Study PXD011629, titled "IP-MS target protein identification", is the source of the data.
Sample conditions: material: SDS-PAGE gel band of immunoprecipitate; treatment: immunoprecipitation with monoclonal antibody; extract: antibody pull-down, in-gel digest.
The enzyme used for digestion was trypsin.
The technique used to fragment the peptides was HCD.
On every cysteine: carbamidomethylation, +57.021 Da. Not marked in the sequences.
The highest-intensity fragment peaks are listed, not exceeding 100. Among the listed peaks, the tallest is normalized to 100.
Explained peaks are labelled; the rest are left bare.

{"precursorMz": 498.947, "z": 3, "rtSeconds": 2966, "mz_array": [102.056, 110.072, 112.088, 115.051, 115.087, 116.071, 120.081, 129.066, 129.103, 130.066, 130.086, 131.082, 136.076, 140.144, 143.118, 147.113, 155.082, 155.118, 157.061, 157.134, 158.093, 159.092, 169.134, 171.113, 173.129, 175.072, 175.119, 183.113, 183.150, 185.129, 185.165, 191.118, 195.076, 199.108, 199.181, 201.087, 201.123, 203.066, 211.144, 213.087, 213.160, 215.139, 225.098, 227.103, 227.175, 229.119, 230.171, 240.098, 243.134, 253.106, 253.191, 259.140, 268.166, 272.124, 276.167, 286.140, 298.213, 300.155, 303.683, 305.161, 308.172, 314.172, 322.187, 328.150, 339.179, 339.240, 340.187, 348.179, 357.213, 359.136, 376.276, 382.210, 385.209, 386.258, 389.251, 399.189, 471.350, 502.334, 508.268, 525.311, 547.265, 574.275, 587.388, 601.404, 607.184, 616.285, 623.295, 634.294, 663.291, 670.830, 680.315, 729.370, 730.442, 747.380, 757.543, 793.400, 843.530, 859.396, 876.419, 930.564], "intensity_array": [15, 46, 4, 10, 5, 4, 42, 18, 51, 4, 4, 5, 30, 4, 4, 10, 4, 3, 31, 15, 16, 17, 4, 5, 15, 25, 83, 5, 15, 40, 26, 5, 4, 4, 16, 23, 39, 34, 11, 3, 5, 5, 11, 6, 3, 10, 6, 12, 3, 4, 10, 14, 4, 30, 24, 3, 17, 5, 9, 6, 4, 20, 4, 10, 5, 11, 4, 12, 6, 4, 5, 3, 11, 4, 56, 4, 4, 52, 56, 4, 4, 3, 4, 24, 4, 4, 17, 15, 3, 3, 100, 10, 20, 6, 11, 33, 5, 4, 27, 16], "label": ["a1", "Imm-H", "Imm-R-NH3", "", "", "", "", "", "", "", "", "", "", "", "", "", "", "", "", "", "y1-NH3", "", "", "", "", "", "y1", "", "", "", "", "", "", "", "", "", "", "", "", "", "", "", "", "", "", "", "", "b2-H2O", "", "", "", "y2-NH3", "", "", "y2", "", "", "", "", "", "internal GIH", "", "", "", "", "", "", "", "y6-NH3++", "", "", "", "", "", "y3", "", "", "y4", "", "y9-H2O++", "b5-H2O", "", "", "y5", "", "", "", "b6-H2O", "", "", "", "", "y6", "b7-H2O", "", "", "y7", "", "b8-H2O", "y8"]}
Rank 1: EQGIHSLEVLITR
Estimated confidence: 99%
Alternative assignments: n/a
Formula: C65H111N19O21
Intensity explained: 31%
Observed mass: 1493.819 Da